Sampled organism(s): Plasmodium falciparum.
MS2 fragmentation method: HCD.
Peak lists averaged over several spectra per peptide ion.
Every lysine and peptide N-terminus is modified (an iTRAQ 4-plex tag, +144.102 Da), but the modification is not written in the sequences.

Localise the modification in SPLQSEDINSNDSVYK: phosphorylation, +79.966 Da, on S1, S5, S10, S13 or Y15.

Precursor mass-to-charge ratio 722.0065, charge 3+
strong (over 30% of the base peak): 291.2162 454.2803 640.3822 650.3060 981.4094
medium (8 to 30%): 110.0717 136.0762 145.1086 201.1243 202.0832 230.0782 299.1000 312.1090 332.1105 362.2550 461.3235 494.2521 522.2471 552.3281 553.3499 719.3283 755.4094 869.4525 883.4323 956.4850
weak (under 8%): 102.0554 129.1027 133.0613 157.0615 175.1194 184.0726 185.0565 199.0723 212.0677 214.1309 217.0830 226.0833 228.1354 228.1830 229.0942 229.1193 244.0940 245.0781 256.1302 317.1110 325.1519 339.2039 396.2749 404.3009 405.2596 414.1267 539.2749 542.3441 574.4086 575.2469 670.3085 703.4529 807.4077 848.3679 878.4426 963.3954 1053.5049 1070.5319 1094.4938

Compatible with b1+ at 312.1090, b3+ at 522.2471 and b4+ at 650.3060: S1. Not compatible: S5. A fit to b3+ at 522.2471, b4+ at 650.3060 and b7+ at 981.4094 is obtained with S1 and not with S10. The fragment evidence, y4+ at 640.3822, b4+ at 650.3060 and b7+ at 981.4094, agrees with S1 but not with S13. The site is S1: S[Phospho]PLQSEDINSNDSVYK.

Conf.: 0.99
Peak labels: 102.0554 imm E, 136.0762 imm Y, 145.1086 tag ion, 184.0726 int NS-H2O, 199.0723 int SE-H2O, 201.1243 int DI-CO, 202.0832 int NS, 217.0830 int SE, 228.1354 int IN, 229.1193 int DI, 230.0782 int ND, 245.0781 int ED, 291.2162 y1+, 299.1000 int SND-H2O, 312.1090 b1+, 317.1110 int SND, 332.1105 int SED, 339.2039 int PLQ, 454.2803 y2+, 494.2521 a3+, 522.2471 b3+, 552.3281 b4-H3PO4+, 553.3499 y3+, 640.3822 y4+, 650.3060 b4+, 670.3085 int PLQSED, 719.3283 b5-H2O+, 755.4094 y5+, 848.3679 b6-H2O+, 869.4525 y6+, 883.4323 b7-H3PO4+, 956.4850 y7+, 963.3954 b7-H2O+, 981.4094 b7+, 1053.5049 y8-NH3+, 1070.5319 y8+, 1094.4938 b8+